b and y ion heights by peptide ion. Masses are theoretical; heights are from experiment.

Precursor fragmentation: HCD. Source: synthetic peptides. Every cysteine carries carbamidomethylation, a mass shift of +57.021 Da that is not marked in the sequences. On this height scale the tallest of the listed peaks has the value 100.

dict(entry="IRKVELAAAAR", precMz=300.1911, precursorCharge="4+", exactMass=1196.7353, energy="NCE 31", peaks=[(159.100,7,"y3^2"),(175.119,68,"y1"),(246.156,100,"y2"),(249.182,8,"b4^2"),(270.192,18,"b2"),(313.703,6,"b5^2"),(317.193,75,"y3"),(362.224,4,"y10^3"),(370.245,10,"b6^2"),(388.230,23,"y4"),(398.287,19,"b3"),(405.763,4,"b7^2"),(497.356,14,"b4"),(626.398,22,"b5"),(739.482,3,"b6"),(810.520,4,"b7")])

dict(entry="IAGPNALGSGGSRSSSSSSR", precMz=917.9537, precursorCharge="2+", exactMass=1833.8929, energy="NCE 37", peaks=[(175.119,97,"y1"),(185.128,41,"b2"),(436.215,57,"y4"),(453.246,40,"b5"),(523.247,41,"y5"),(524.283,36,"b6"),(610.279,30,"y6"),(691.835,31,"y15^2"),(697.311,42,"y7"),(797.382,52,"y17^2"),(825.893,76,"y18^2"),(861.412,100,"y19^2")])

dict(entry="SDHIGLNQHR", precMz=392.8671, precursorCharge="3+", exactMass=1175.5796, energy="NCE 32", peaks=[(175.119,100,"y1"),(277.643,9,"y4^2"),(312.178,50,"y2"),(340.125,55,"b3"),(362.696,18,"y6^2"),(419.238,25,"y7^2"),(440.236,36,"y3"),(453.209,14,"b4"),(510.231,43,"b5"),(554.279,39,"y4"),(724.385,25,"y6"),(837.469,14,"y7")])

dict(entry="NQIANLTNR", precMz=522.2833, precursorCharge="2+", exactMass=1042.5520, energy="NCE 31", peaks=[(175.119,6,"y1"),(243.109,61,"b2"),(289.162,5,"y2"),(356.193,18,"b3"),(390.210,14,"y3"),(427.230,2,"b4"),(503.294,12,"y4"),(617.337,31,"y5"),(654.357,1,"b6"),(688.374,100,"y6"),(801.458,76,"y7"),(929.516,1,"y8")])

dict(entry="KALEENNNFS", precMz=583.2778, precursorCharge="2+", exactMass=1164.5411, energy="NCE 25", peaks=[(106.050,23,"y1"),(200.139,5,"b2"),(253.118,26,"y2"),(313.223,16,"b3"),(400.201,6,"b7^2"),(442.266,17,"b4"),(457.222,69,"b8^2"),(530.757,91,"b9^2"),(571.309,16,"b5"),(685.352,5,"b6"),(799.394,23,"b7"),(913.437,100,"b8"),(1060.506,9,"b9")])

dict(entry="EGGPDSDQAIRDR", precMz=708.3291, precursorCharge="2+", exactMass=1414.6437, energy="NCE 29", peaks=[(175.119,38,"y1"),(187.071,1,"b2"),(244.093,1,"b3"),(290.146,5,"y2"),(341.146,1,"b4"),(379.717,47,"y6^2"),(437.230,2,"y7^2"),(446.247,1,"y3"),(456.173,2,"b5"),(480.746,100,"y8^2"),(538.260,1,"y9^2"),(543.205,1,"b6"),(559.331,1,"y4"),(563.760,1,"b11^2"),(586.786,6,"y10^2"),(615.297,13,"y11^2"),(630.368,1,"y5"),(643.808,50,"y12^2"),(658.231,8,"b7"),(758.427,12,"y6"),(873.454,1,"y7"),(960.486,1,"y8"),(970.411,1,"b10"),(1126.512,1,"b11"),(1241.539,12,"b12")])

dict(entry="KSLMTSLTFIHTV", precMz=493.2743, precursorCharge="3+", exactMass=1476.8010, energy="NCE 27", peaks=[(110.071,23,"H immonium"),(118.086,2,"y1"),(216.134,2,"b2"),(219.134,12,"y2"),(281.157,2,"b5^2"),(308.676,12,"y5^2"),(329.218,8,"b3"),(356.193,55,"y3"),(359.200,15,"y6^2"),(415.742,2,"y7^2"),(431.739,12,"b8^2"),(460.259,17,"b4"),(469.277,46,"y4"),(561.307,14,"b5"),(616.345,67,"y5"),(648.339,86,"b6"),(680.868,2,"b12^2"),(717.393,100,"y6"),(761.423,45,"b7"),(830.477,10,"y7"),(862.470,12,"b8"),(917.509,3,"y8")])

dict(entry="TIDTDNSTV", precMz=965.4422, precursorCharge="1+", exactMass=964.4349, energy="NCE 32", peaks=[(215.139,100,"b2"),(219.134,23,"y2"),(306.166,8,"y3"),(330.166,99,"b3"),(431.214,27,"b4"),(546.241,49,"b5"),(660.284,23,"b6"),(747.316,26,"b7"),(848.363,7,"b8")])

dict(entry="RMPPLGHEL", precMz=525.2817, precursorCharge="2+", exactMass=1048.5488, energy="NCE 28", peaks=[(132.102,3,"y1"),(261.145,4,"y2"),(288.149,10,"b2"),(326.684,1,"b6^2"),(381.711,13,"y7^2"),(385.202,2,"b3"),(395.213,63,"b7^2"),(398.203,9,"y3"),(455.225,6,"y4"),(459.734,100,"b8^2"),(595.338,14,"b5"),(652.360,51,"b6"),(665.362,4,"y6"),(762.414,13,"y7"),(789.419,19,"b7"),(893.455,2,"y8")])

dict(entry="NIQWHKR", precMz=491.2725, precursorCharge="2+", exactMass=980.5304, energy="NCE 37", peaks=[(175.119,40,"y1"),(228.134,19,"b2"),(303.214,17,"y2"),(313.680,4,"y4^2"),(356.193,11,"b3"),(377.709,5,"y5^2"),(434.251,5,"y6^2"),(440.273,36,"y3"),(626.352,64,"y4"),(754.411,100,"y5"),(867.495,3,"y6")])

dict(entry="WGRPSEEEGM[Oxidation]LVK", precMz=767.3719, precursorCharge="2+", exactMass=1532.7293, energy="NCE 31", peaks=[(147.113,81,"y1"),(246.181,59,"y2"),(359.265,14,"y3"),(400.209,43,"b3"),(514.725,51,"b9^2"),(588.243,100,"b10^2"),(644.785,53,"b11^2"),(692.365,16,"y6"),(713.337,13,"b6"),(842.379,20,"b7"),(971.422,29,"b8"),(1028.443,34,"b9"),(1134.535,12,"y10"),(1175.479,54,"b10"),(1288.563,34,"b11"),(1290.636,17,"y11"),(1387.631,37,"b12")])

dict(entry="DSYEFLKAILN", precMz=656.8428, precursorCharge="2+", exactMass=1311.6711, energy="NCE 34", peaks=[(133.061,100,"y1"),(203.066,33,"b2"),(246.145,48,"y2"),(359.229,2,"y3"),(366.130,22,"b3"),(430.266,1,"y4"),(442.213,5,"b7^2"),(477.732,5,"b8^2"),(495.172,35,"b4"),(534.274,1,"b9^2"),(558.361,24,"y5"),(599.329,1,"y10^2"),(642.241,23,"b5"),(671.445,13,"y6"),(755.325,20,"b6"),(818.513,15,"y7"),(883.420,7,"b7"),(947.556,7,"y8"),(954.457,60,"b8"),(1067.541,27,"b9"),(1110.619,1,"y9"),(1180.625,1,"b10")])

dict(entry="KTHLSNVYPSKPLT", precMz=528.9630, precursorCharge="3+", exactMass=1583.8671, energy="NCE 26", peaks=[(120.066,3,"y1"),(321.695,28,"y6^2"),(330.202,10,"y3"),(341.188,5,"b6^2"),(390.722,47,"b7^2"),(403.226,9,"y7^2"),(472.253,31,"b8^2"),(480.293,2,"b4"),(520.780,1,"b9^2"),(545.329,4,"y5"),(567.325,1,"b5"),(642.382,100,"y6"),(681.368,6,"b6"),(733.412,1,"b13^2"),(780.436,38,"b7"),(805.445,12,"y7"),(904.514,1,"y8"),(943.500,8,"b8")])

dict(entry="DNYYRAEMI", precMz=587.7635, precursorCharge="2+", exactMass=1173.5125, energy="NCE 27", peaks=[(132.102,100,"y1"),(230.077,80,"b2"),(263.142,57,"y2"),(393.140,15,"b3"),(619.323,24,"y5"),(712.305,14,"b5"),(782.387,83,"y6"),(912.385,95,"b7"),(945.450,73,"y7"),(1043.425,67,"b8")])